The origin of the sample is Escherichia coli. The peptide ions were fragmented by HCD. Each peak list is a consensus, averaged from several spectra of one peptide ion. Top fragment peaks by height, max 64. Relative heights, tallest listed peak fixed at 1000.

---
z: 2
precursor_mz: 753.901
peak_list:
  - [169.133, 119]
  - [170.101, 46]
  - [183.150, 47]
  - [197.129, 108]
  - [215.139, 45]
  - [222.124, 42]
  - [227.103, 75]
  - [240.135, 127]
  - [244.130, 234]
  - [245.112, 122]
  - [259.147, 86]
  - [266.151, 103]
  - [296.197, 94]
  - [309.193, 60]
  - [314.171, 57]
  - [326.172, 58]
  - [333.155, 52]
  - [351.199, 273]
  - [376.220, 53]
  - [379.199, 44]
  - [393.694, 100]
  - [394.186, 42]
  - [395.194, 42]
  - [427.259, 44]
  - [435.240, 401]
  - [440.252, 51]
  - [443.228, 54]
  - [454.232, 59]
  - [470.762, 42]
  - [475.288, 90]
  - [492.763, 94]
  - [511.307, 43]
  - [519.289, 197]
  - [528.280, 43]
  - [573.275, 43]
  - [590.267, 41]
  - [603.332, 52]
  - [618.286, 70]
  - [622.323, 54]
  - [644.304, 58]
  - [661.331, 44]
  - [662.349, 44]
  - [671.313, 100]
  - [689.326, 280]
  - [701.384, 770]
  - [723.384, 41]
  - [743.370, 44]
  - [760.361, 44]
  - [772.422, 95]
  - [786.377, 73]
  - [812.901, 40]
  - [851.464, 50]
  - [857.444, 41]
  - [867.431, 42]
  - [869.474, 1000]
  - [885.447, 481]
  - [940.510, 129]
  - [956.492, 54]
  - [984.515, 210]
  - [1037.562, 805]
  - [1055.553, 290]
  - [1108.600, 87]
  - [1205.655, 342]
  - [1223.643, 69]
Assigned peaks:
- 885.447: b9
- 1055.553: b11
- 689.326: b7
- 984.515: b10
- 240.135: int(APA)
- 266.151: y3-H2O
- 671.313: b7-H2O
- 296.197: int(PVV)
- 786.377: b8
- 618.286: b6
- 1223.643: b13
- 333.155: b3
- 661.331: a7
- 867.431: b9-H2O
- 857.444: a9
Sequences that fit:
1) FGQGEVAPVVAPAPAP	0.99